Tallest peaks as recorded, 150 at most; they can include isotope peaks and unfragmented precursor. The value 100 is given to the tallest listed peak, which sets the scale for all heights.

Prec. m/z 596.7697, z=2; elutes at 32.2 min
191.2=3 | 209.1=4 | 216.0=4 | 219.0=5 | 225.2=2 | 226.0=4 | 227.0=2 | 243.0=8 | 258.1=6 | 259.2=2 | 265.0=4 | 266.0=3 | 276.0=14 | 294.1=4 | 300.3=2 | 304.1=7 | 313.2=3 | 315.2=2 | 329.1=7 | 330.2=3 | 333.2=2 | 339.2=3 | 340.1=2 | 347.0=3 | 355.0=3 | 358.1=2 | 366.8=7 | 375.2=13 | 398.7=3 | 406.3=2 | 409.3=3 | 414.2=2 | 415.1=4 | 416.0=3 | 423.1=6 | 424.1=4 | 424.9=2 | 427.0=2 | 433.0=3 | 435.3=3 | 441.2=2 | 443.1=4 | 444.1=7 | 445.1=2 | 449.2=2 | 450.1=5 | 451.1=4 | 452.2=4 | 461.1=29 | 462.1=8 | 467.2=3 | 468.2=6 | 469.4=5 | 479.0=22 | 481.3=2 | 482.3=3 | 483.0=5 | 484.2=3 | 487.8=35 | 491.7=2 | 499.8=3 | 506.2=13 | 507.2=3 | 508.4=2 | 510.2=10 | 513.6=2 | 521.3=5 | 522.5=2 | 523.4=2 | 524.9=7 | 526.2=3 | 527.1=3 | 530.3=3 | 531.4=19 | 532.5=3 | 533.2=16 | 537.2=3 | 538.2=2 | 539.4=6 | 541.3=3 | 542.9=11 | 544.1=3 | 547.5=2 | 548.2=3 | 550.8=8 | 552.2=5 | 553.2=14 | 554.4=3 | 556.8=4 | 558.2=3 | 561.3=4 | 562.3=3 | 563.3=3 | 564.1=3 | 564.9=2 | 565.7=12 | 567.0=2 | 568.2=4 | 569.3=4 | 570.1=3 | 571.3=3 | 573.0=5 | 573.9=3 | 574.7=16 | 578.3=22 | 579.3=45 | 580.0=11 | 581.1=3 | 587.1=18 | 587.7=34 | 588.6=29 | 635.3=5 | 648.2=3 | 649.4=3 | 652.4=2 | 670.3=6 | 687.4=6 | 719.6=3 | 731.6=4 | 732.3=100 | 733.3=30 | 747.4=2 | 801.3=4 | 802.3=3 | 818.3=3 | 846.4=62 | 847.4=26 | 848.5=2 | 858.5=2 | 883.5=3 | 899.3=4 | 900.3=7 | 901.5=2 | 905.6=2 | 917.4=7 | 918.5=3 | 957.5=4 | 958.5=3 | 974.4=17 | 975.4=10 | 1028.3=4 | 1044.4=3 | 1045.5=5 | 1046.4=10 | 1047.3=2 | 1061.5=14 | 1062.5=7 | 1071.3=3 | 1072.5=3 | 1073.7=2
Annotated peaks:
  219.0 b2
  258.1 y2-H2O
  276.0 y2
  329.1 b3-H2O
  375.2 y3
  443.1 b4-H2O
  444.1 b4-NH3
  445.1 b4-NH3 13C
  461.1 b4
  462.1 b4 13C
  487.8 y8++
  506.2 y4
  507.2 y4 13C
  531.4 y9++
  558.2 b5
  587.7 parent-H2O++
  635.3 y5
  732.3 y6
  733.3 y6 13C
  801.3 b7-NH3
  818.3 b7
  846.4 y7
  847.4 y7 13C
  917.4 b8
  918.5 b8 13C
  974.4 y8
  975.4 y8 13C
  1046.4 b9
  1047.3 b9 13C
  1061.5 y9
  1062.5 y9 13C
First choice: MSQNPEMVEK - confident, 99%
Elemental formula: C48H81N13O18S2 | Precursor mass error: -1.3 ppm | Bond coverage: 9 of 9 | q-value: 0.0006 | Protein: Peptide deformylase (def, A0A7V9Z562) | Taxon: Thermaerobacillus caldiproteolyticus | Order taken from the database: none

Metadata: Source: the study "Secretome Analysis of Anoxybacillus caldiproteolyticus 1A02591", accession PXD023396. Derived from Thermaerobacillus caldiproteolyticus. Experimental condition: strain: 1A02591; material: culture supernatant (secretome); medium: casein medium (0.3% casein, 0.2% yeast extract, artificial seawater, pH 7.5); time: 12 h growth at 55°C; extract: TCA/acetone precipitated proteins, trypsin digest; genome: JAEILW000000000. Digestion was done with trypsin. Precursors were fragmented using CID; instrument: LTQ Orbitrap Elite. Expect fragment mass errors of up to 0.5 m/z.